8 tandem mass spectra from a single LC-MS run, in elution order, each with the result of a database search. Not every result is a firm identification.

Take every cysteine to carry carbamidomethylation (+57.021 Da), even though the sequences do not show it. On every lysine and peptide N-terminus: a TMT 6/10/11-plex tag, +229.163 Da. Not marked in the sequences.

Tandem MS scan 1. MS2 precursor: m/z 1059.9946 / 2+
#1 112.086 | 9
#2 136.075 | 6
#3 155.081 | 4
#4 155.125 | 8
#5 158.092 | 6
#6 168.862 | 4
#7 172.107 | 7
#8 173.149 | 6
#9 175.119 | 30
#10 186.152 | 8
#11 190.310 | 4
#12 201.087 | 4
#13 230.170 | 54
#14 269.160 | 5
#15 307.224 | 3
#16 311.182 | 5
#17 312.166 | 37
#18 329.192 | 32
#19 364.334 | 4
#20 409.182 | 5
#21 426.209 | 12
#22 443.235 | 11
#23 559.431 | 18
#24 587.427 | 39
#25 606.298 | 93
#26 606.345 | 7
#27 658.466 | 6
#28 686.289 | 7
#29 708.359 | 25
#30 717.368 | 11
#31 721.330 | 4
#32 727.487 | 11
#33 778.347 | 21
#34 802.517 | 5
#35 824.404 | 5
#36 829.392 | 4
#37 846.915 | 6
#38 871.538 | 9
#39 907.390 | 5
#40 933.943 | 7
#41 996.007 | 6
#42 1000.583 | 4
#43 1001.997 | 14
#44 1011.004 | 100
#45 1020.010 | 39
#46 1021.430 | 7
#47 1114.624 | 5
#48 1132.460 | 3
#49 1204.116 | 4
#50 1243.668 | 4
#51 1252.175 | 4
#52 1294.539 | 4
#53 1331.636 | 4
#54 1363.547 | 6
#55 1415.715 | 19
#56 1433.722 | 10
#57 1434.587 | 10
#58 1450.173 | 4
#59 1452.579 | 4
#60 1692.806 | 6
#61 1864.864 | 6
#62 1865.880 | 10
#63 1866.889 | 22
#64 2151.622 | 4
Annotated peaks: y1 at 175.12; y3 at 329.19; y4 at 443.24; y5 at 606.30; y6 at 721.33; y7 at 778.35; y8 at 907.39; y9 at 1021.43; b1 at 587.43; b2 at 658.47; b4 at 802.52; y1-NH3 at 158.09; y3-H2O at 311.18; y3-NH3 at 312.17; y4-NH3 at 426.21; y10-H2O at 1132.46; y13-H3PO4 at 1363.55; y14-H3PO4 at 1434.59; b3-H2O at 727.49; b5-H3PO4 at 871.54; b6-H3PO4 at 1000.58; b7-H3PO4 at 1114.62; b8-H3PO4 at 1243.67; b10-H3PO4 at 1415.72; b10-H3PO4^2 at 708.36; b12-H3PO4 at 1692.81; b12-H3PO4^2 at 846.92; a1 at 559.43; prec-H3PO4^2 at 1011.00; int(PG) at 155.08; R-NH3 immonium at 112.09; Y immonium at 136.08; tag ion at 230.17
Sequence: KASGS[Phospho]ENEGDYNPGR
Est. probability: 0.70
Other candidates: KAS[Phospho]GSENEGDYNPGR, probability 0.25
The peaks do not settle the modification site.
Species: Homo sapiens | Observed mass: 2117.975 Da

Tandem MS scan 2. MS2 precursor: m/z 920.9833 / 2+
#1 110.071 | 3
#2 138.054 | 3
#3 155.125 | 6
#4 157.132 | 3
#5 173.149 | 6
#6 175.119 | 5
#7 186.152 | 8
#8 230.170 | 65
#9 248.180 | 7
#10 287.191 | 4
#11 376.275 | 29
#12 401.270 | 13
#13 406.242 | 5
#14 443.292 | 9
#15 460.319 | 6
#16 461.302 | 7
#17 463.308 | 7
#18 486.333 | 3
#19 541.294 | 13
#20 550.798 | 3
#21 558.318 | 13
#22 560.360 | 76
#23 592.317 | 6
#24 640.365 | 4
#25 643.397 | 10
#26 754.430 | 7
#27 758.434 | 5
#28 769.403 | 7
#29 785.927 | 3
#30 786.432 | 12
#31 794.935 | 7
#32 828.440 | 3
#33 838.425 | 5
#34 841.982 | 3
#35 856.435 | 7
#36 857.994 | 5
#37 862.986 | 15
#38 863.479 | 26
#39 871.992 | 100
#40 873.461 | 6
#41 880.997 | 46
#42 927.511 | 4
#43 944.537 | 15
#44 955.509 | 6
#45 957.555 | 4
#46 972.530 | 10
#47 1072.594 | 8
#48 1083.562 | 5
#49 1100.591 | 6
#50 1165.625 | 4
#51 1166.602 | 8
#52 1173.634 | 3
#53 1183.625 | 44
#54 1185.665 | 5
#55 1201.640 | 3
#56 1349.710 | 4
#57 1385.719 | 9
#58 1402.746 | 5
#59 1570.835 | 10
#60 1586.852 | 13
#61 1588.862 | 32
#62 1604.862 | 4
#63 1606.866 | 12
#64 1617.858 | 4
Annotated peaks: y1 at 376.28; y2 at 463.31; y3 at 560.36; b1 at 287.19; b2 at 443.29; b3 at 558.32; b5 at 786.43; b6 at 873.46; b7 at 972.53; b8 at 1100.59; b8^2 at 550.80; y4-H3PO4 at 643.40; y7-H3PO4 at 957.56; y9-H3PO4 at 1185.67; b3-NH3 at 541.29; b4-NH3 at 640.37; b5-NH3 at 769.40; b6-NH3 at 856.44; b7-NH3 at 955.51; b8-NH3 at 1083.56; b9-H3PO4 at 1183.63; b9-H3PO4^2 at 592.32; a5 at 758.43; a7 at 944.54; a8 at 1072.59; prec-H3PO4^2 at 871.99; tag ion at 230.17
Sequence: GRDVESVQT[Phospho]PSK
Est. probability: 0.99
Error: +1.3 ppm | Bond coverage: 10 of 11 | Species: Homo sapiens | Observed mass: 1839.952 Da

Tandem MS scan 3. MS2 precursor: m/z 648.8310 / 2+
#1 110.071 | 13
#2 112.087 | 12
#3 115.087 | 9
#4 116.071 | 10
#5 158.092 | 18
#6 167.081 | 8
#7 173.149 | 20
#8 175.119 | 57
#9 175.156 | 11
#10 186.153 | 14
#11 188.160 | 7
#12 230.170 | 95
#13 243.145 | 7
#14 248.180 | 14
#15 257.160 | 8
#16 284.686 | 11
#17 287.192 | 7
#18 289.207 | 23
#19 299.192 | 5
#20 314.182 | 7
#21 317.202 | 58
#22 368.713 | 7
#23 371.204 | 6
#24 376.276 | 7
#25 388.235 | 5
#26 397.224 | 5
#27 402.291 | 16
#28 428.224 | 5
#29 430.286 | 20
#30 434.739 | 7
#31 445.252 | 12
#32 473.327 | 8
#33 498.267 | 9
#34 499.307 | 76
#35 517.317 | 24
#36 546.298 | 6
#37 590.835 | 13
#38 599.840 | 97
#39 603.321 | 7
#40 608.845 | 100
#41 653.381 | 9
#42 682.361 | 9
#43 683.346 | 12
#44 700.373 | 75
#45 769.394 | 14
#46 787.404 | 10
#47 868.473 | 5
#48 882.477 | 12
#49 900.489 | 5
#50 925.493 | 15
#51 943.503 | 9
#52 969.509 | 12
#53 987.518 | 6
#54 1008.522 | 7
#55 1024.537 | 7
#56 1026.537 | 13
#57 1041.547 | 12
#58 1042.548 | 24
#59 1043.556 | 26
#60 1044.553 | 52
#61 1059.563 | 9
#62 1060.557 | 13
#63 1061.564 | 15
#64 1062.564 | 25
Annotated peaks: y1 at 175.12; y5 at 445.25; y6 at 546.30; y7 at 603.32; y8 at 700.37; b1 at 317.20; b2 at 430.29; y1-NH3 at 158.09; y2-NH3 at 257.16; y3-NH3 at 314.18; y4-NH3 at 371.20; y5-NH3 at 428.22; y8-H2O at 682.36; y8-NH3 at 683.35; y9-H3PO4 at 769.39; y10-H3PO4 at 882.48; b3-H3PO4 at 499.31; b5-H3PO4 at 653.38; b8-H3PO4 at 868.47; b9-H3PO4 at 925.49; a1 at 289.21; a2 at 402.29; prec-H3PO4^2 at 599.84; R-NH3 immonium at 112.09; tag ion at 230.17
Sequence: SLS[Phospho]PGTGGGVR
Est. probability: 0.99
Error: +2.8 ppm | Bond coverage: 7 of 10 | Species: Homo sapiens | Observed mass: 1295.647 Da

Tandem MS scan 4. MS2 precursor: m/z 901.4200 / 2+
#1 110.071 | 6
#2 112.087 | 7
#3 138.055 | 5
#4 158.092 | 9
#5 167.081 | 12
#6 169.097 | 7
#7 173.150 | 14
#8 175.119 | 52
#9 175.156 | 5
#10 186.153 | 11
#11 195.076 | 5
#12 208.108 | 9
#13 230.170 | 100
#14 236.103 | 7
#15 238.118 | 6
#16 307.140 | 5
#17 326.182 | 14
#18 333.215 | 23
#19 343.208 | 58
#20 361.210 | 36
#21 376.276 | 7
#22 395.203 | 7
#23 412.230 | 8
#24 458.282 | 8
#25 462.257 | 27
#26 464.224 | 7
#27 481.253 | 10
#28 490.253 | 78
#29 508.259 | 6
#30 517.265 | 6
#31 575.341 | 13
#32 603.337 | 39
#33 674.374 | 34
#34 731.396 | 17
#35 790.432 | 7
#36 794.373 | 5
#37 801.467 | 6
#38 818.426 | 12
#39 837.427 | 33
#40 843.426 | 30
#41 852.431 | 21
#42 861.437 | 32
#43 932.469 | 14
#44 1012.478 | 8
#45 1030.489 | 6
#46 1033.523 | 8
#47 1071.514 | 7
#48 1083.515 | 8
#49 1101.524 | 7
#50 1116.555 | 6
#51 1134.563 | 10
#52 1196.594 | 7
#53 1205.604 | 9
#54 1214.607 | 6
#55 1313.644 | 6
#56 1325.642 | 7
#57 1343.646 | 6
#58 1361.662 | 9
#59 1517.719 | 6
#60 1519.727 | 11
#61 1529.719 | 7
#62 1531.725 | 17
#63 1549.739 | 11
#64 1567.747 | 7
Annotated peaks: y1 at 175.12; y3 at 343.21; b1 at 361.21; b2 at 490.25; b3 at 603.34; b4 at 674.37; b5 at 731.40; b6 at 818.43; b7 at 932.47; b8 at 1033.52; b9 at 1134.56; b10 at 1205.60; y1-NH3 at 158.09; y3-NH3 at 326.18; y4-H3PO4 at 412.23; y11-H3PO4 at 1030.49; y12-H3PO4 at 1101.52; y13-H3PO4 at 1214.61; y14-H3PO4 at 1343.65; b9-H2O at 1116.56; b12-H3PO4 at 1361.66; a1 at 333.22; a2 at 462.26; a3 at 575.34; a6 at 790.43; prec-H3PO4^2 at 852.43; int(PA) at 169.10; R-NH3 immonium at 112.09; tag ion at 230.17
Sequence: MELAGSNTTASS[Phospho]PAR
Est. probability: 0.98
Error: -1.4 ppm | Bond coverage: 12 of 14 | Species: Homo sapiens | Observed mass: 1800.825 Da

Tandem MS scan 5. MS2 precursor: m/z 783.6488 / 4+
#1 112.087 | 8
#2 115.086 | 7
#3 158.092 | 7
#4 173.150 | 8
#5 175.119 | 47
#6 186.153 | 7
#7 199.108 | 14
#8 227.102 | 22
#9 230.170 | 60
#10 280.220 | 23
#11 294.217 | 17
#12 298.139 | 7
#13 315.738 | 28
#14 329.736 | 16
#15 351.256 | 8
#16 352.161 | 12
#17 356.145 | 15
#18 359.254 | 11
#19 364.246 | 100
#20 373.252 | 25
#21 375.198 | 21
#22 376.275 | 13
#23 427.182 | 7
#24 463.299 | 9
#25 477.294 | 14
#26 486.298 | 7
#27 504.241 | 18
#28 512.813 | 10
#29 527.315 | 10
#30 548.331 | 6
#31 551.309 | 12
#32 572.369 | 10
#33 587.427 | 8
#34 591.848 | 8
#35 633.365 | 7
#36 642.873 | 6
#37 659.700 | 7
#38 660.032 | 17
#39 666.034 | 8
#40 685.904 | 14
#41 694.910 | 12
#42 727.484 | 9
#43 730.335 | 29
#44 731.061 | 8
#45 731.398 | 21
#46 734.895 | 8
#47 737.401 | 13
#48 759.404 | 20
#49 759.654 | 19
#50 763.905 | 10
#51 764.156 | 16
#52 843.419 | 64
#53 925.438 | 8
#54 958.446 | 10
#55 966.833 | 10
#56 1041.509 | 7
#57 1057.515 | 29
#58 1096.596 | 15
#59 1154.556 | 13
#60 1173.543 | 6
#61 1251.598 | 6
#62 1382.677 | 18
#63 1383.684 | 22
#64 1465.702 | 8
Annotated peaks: y1 at 175.12; y3 at 375.20; y4 at 504.24; y6 at 730.34; y7 at 843.42; y8 at 958.45; y9 at 1057.52; y12 at 1382.68; b1 at 587.43; b1^2 at 294.22; b2^2 at 329.74; y1-NH3 at 158.09; b3-H3PO4 at 727.48; b3-H3PO4^2 at 364.25; b5-H3PO4^2 at 477.29; b6-H3PO4^2 at 512.81; b7-H3PO4^2 at 548.33; b8-H3PO4^2 at 591.85; int(TP) at 199.11; int(PE) at 227.10; int(PEA) at 298.14; int(PEE) at 356.15; int(PEEA) at 427.18; R-NH3 immonium at 112.09; tag ion at 230.17; y12 iso1 at 1383.68
Sequence: KAS[Phospho]PEAASTPRDPIDVDLPEEAER
Est. probability: 0.99
Error: +2.3 ppm | Bond coverage: 10 of 23 | Species: Homo sapiens | Observed mass: 3130.566 Da

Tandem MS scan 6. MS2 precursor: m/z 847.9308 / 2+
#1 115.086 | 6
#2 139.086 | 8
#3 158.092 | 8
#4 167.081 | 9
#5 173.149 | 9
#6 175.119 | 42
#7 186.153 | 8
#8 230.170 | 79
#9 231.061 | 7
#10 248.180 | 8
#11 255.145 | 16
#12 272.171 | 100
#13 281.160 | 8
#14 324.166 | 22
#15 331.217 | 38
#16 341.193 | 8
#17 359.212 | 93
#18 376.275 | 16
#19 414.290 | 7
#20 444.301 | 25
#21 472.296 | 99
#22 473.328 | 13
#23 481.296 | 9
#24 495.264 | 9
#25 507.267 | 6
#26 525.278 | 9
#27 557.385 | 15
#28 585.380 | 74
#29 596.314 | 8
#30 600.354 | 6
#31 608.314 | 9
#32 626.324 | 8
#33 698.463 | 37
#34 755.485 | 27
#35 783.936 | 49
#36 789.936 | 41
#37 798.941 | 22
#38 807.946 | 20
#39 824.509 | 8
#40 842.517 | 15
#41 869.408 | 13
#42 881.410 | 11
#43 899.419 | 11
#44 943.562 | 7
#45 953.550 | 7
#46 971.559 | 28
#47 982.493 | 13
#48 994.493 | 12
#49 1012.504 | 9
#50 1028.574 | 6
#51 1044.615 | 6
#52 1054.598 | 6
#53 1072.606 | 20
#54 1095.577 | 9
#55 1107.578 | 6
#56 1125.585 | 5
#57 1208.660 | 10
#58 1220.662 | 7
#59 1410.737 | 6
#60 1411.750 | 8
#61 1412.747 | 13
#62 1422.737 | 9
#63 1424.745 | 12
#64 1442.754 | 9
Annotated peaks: y1 at 175.12; y2 at 272.17; b1 at 359.21; b2 at 472.30; b3 at 585.38; b4 at 698.46; b5 at 755.49; b6 at 842.52; b7 at 971.56; b8 at 1072.61; y1-NH3 at 158.09; y2-NH3 at 255.15; y3-H3PO4 at 341.19; y5-H3PO4 at 525.28; y6-H3PO4 at 626.32; y9-H3PO4 at 899.42; y10-H3PO4 at 1012.50; y11-H3PO4 at 1125.59; b6-H2O at 824.51; b7-H2O at 953.55; b8-H2O at 1054.60; a1 at 331.22; a2 at 444.30; a3 at 557.39; a7 at 943.56; a8 at 1044.62; prec-H3PO4^2 at 798.94; tag ion at 230.17
Sequence: ELILGSETPSS[Phospho]PR
Est. probability: 0.95
Error: -1.2 ppm | Bond coverage: 10 of 12 | Species: Homo sapiens | Observed mass: 1693.847 Da

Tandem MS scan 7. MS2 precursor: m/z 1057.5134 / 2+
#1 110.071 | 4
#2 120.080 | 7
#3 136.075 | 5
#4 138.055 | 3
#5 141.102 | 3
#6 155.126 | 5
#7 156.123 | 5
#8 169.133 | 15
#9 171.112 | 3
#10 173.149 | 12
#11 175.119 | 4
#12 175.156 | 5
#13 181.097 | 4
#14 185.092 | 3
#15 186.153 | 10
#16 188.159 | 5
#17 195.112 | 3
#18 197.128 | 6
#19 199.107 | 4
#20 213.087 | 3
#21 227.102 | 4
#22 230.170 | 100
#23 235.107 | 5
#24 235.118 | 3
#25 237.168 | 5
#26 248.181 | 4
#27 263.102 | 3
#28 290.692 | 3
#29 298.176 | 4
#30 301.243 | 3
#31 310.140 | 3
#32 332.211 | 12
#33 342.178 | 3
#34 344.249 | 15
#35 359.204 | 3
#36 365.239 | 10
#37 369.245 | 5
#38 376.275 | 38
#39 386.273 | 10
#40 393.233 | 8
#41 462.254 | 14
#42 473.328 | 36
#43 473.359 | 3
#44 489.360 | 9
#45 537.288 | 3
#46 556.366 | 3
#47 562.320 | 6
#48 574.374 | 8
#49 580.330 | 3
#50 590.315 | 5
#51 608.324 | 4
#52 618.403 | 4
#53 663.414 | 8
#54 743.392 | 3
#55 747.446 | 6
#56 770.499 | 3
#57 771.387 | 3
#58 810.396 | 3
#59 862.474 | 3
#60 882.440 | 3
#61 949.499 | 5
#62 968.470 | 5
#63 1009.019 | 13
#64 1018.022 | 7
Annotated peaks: y1 at 376.28; y2 at 489.36; y3 at 618.40; y4 at 747.45; y5 at 862.47; y6 at 949.50; b1 at 393.23; b3 at 537.29; b4 at 608.32; b5 at 771.39; b2-H2O at 462.25; b4-H2O at 590.32; b6-H2O at 810.40; b8-H3PO4 at 968.47; a1 at 365.24; a4 at 580.33; a5 at 743.39; Y immonium at 136.08; tag ion at 230.17
Sequence: YSGAYGAS[Phospho]VSDEELK
Est. probability: 0.95
Error: +4.7 ppm | Bond coverage: 10 of 14 | Species: Homo sapiens | Observed mass: 2113.012 Da

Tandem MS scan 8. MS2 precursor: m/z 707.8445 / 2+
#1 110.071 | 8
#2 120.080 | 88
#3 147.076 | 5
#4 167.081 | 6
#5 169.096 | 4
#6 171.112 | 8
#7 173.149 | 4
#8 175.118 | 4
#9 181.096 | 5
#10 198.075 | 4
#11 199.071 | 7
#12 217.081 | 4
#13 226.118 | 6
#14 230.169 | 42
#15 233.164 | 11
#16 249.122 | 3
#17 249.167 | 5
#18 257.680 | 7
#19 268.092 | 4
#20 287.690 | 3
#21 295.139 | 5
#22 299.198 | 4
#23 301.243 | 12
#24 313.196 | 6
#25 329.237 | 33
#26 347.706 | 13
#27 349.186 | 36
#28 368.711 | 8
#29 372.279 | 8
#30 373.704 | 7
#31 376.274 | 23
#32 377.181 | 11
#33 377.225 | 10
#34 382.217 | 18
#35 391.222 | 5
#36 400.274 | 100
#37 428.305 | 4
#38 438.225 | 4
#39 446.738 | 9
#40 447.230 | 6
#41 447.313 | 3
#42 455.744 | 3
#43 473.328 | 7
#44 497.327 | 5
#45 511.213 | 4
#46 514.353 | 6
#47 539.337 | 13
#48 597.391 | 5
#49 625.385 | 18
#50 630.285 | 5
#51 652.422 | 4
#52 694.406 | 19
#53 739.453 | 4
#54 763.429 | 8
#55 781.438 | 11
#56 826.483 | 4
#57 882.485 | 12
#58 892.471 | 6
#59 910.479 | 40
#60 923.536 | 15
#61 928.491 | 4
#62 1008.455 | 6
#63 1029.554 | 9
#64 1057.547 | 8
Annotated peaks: y2 at 147.08; b1 at 329.24; b2 at 400.27; b3 at 497.33; b4 at 625.39; b7 at 1008.46; b5-H3PO4 at 694.41; b6-H3PO4 at 781.44; b7-H3PO4 at 910.48; b8-H3PO4 at 1057.55; a1 at 301.24; a2 at 372.28; a4 at 597.39; int(AP) at 169.10; int(IG) at 171.11; int(SE-H2O) at 199.07; int(SE) at 217.08; int(PQ) at 226.12; F immonium at 120.08; tag ion at 230.17
Sequence: VAPQS[Phospho]SEFIGA
Est. probability: 0.90
Other candidates: VAPQSS[Phospho]EFIGA, probability 0.10
The peaks do not settle the modification site.
Error: +0.0 ppm | Bond coverage: 6 of 10 | Species: Homo sapiens | Observed mass: 1413.674 Da

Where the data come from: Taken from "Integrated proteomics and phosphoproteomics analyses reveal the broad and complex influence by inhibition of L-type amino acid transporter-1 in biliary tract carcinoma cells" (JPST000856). In terms of species, the sample is from Homo sapiens. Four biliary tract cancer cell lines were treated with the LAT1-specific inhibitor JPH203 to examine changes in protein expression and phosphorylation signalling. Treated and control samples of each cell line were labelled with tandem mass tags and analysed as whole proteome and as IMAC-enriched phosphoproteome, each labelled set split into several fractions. Conditions of this sample: strain: HuCCT1; material: biliary tract cancer cells; extract: IMAC phosphopeptide enrichment. The protein sample was treated with trypsin for digestion. Measured on Q Exactive.